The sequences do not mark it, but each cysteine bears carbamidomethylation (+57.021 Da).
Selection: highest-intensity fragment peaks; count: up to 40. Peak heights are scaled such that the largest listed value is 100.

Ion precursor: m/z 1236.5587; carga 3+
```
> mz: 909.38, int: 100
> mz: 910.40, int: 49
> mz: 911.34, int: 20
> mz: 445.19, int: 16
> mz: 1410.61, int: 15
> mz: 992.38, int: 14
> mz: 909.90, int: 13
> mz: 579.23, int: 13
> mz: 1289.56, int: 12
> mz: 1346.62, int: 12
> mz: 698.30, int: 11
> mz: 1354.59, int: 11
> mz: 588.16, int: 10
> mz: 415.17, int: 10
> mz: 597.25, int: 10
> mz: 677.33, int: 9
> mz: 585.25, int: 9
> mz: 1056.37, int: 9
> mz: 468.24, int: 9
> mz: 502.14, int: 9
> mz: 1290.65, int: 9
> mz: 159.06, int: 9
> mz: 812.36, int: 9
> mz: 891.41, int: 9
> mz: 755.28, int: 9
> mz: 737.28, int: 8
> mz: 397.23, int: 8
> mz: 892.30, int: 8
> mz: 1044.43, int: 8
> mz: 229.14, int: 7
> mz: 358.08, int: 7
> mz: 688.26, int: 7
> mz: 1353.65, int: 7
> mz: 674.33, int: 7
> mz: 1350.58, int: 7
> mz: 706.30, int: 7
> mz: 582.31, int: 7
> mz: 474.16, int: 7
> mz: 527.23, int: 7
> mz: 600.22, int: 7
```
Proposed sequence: DLESTGLGFM[+15.9949]GMGVSGGEEGALWGPSLM[+15.9949]PGGTEASYK - toss-up; else DLESTGLGFMGM[+15.9949]GVSGGEEGALWGPSLM[+15.9949]PGGTEASYK - toss-up
From protein: 6-phosphogluconate dehydrogenase, decarboxylating (Tery_1834, Q114I4); Taxon: Trichodesmium erythraeum; Observed mass: 3706.654 Da
Peak annotations (best match):
```
> mz: 909.38, int: 100 <y9>
> mz: 910.40, int: 49 <unassigned>
> mz: 911.34, int: 20 <unassigned>
> mz: 445.19, int: 16 <b4>
> mz: 1410.61, int: 15 <y14>
> mz: 992.38, int: 14 <unassigned>
> mz: 909.90, int: 13 <unassigned>
> mz: 579.23, int: 13 <y5-18>
> mz: 1289.56, int: 12 <unassigned>
> mz: 1346.62, int: 12 <unassigned>
> mz: 698.30, int: 11 <y6>
> mz: 1354.59, int: 11 <unassigned>
> mz: 588.16, int: 10 <unassigned>
> mz: 415.17, int: 10 <unassigned>
> mz: 597.25, int: 10 <y5>
> mz: 677.33, int: 9 <y13^2+>
> mz: 585.25, int: 9 <b6-18 or y11^2+>
> mz: 1056.37, int: 9 <y10 or b22^2+>
> mz: 468.24, int: 9 <y4>
> mz: 502.14, int: 9 <unassigned>
> mz: 1290.65, int: 9 <unassigned>
> mz: 159.06, int: 9 <Imm-W>
> mz: 812.36, int: 9 <y8>
> mz: 891.41, int: 9 <y9-18>
> mz: 755.28, int: 9 <y7>
> mz: 737.28, int: 8 <y7-18>
> mz: 397.23, int: 8 <y3>
> mz: 892.30, int: 8 <unassigned>
> mz: 1044.43, int: 8 <unassigned>
> mz: 229.14, int: 7 <b2>
> mz: 358.08, int: 7 <b3>
> mz: 688.26, int: 7 <a7>
> mz: 1353.65, int: 7 <y13>
> mz: 674.33, int: 7 <unassigned>
> mz: 1350.58, int: 7 <unassigned>
> mz: 706.30, int: 7 <unassigned>
> mz: 582.31, int: 7 <unassigned>
> mz: 474.16, int: 7 <unassigned>
> mz: 527.23, int: 7 <unassigned>
> mz: 600.22, int: 7 <unassigned>
```

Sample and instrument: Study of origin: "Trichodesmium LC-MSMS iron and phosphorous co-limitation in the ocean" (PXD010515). Species sampled: Trichodesmium erythraeum IMS101. Sample details: strain: IMS101. Digestion enzyme: trypsin. What were the spectra measured on? Orbitrap Fusion. Fragments were measured at unit resolution, so match them within 0.5 m/z.